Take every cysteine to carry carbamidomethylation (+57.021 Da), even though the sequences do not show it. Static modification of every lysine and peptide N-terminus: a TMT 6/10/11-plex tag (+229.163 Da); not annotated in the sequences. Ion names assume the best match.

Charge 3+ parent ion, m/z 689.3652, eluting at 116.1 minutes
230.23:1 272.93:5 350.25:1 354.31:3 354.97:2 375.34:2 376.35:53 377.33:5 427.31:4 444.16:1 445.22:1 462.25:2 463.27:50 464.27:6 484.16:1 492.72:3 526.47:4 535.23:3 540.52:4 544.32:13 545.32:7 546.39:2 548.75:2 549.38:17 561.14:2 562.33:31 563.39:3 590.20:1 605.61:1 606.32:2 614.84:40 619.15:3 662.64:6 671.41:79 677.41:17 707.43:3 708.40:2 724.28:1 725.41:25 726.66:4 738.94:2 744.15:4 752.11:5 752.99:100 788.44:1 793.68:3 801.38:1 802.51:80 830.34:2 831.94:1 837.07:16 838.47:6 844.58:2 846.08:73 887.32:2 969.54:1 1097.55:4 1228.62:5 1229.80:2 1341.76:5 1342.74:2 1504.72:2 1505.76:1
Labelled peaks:
376.35 → y1
377.33 → y1 isotope
463.27 → y2
464.27 → y2 isotope
492.72 → b7²⁺
544.32 → y3-H2O
549.38 → b8²⁺
562.33 → y3
563.39 → y3 isotope
614.84 → b9²⁺
671.41 → b10²⁺
707.43 → y4-H2O
725.41 → y4
752.99 → b11²⁺
802.51 → b12²⁺
830.34 → b5
837.07 → b13-H2O²⁺
838.47 → y5
846.08 → b13²⁺
887.32 → b6
969.54 → y6
1097.55 → b8
1228.62 → b9
1229.80 → b9 isotope
1341.76 → b10
1342.74 → b10 isotope
1504.72 → b11
1505.76 → b11 isotope
Possible peptides:
1. NCDPNGPLMLYVSK (prob. 99%)
Error: -0.2 ppm
Matched intensity: 86%
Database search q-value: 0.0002
Measured neutral mass: 2065.074 Da

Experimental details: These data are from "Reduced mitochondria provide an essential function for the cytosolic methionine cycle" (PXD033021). The sample comes from Paratrimastix pyriformis. Recorded for this sample: material: cells; tmt channels: differential centrifugation subcellular fractions (LOPIT). Digestion enzyme: trypsin. The peptide ions were fragmented by CID; the mass spectrometer was Orbitrap Fusion. Fragment tolerance: 0.5 m/z.